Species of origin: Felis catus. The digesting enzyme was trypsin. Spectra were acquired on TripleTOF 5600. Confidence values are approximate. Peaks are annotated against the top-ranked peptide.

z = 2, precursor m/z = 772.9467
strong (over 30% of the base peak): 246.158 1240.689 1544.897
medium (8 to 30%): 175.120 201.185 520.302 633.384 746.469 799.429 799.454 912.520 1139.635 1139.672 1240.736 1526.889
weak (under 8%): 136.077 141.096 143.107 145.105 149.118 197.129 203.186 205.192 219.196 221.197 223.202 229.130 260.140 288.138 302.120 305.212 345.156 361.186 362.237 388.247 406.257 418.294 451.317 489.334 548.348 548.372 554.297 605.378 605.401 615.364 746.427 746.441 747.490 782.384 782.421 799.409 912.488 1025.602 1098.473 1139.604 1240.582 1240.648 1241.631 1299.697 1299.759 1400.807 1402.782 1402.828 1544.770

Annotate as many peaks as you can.
* 175.120 = y1
* 229.130 = y2-NH3
* 246.158 = y2
* 305.212 = whole tag
* 361.186 = y3
* 406.257 = b1
* 520.302 = b2
* 605.401 = a3
* 633.384 = b3
* 746.469 = b4
* 799.429 = y7
* 912.520 = y8
* 1025.602 = y9
* 1139.635 = y10
* 1299.759 = b9
* 1544.897 = parent

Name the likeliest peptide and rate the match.
[iTRAQ8plex]-TNIIPVIEDAR (99%)

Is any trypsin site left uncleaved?
It has none.

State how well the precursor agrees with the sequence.
The error is -5.7 ppm relative to the theoretical m/z of 772.9511.